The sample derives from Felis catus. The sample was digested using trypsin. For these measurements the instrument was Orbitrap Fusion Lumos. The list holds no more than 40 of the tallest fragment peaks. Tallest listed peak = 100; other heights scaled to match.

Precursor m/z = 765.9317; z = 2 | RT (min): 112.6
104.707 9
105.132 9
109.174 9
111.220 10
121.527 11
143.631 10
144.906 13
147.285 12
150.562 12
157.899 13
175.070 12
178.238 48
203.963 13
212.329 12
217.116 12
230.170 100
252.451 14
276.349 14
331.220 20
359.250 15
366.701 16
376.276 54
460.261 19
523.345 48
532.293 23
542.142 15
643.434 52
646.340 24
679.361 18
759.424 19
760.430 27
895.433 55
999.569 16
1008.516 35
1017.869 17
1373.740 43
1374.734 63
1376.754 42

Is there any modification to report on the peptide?
Yes, the peptide has a TMT 6/10/11-plex tag on the N-terminus and a TMT 6/10/11-plex tag on K9.

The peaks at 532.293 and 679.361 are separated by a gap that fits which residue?
The residue mass of phenylalanine (F) is 147.068, which matches the gap of 147.068.

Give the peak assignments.
| m/z | ion |
|---|---|
| 230.170 | tag ion |
| 359.250 | y1-NH3 |
| 376.276 | y1 |
| 523.345 | y2 |
| 532.293 | b3 |
| 679.361 | b4 |
| 895.433 | b6 |
| 999.569 | y6 |
| 1008.516 | b7 |

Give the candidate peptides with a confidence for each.
* (+229.16)-NSTFSEIFK(+229.16): 0.99